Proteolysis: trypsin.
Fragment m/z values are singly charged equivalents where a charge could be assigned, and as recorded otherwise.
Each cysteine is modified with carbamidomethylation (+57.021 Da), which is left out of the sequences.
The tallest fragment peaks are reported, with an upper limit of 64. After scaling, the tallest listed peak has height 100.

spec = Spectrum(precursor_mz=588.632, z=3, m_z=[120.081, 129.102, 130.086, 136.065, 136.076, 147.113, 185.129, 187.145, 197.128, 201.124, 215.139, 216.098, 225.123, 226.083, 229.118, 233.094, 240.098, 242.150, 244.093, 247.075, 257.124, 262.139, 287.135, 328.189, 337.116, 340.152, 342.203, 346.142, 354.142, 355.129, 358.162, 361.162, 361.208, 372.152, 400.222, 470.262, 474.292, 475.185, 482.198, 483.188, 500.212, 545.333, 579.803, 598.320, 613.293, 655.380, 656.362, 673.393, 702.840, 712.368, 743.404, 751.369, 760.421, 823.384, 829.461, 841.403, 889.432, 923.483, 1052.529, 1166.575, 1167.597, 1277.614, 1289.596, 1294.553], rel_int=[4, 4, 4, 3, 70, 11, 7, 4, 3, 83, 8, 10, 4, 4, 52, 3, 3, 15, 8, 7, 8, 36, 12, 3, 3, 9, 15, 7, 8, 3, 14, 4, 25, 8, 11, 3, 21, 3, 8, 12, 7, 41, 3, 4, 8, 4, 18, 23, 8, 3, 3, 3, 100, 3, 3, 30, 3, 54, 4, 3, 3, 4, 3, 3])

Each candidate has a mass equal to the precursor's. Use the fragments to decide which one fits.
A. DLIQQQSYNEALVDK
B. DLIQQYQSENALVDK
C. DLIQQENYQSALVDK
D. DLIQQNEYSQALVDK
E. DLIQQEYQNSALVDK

D. Tally of matched b and y ions: 10 for A, 11 for B, 13 for C, 16 for D and 10 for E.

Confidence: firm
Assigned peaks:
y7	760.421
a2	201.124
Y immonium	136.076
y8	923.483
b2	229.118
y5	545.333
y2	262.139
b7	841.403
y3	361.208
y6	673.393
y4	474.292
y6-NH3	656.362
int(IQ)	242.150
b3	342.203
int(SQA)	287.135
y1	147.113
int(SQAL)	400.222
int(SQ)	216.098
int(QNE-H2O)	354.142
int(QNE)	372.152
y12-H2O²⁺	702.840
int(QQ)	257.124
int(NE)	244.093
int(QQNE)	500.212
int(AL)	185.129
y9	1052.529
y1-H2O	129.102
y6-H2O	655.380
y1-NH3	130.086
b5	598.320
int(NE-H2O)	226.083
y11-NH3	1277.614
b6	712.368
b4	470.262
y10	1166.575
y6-H2O²⁺	328.189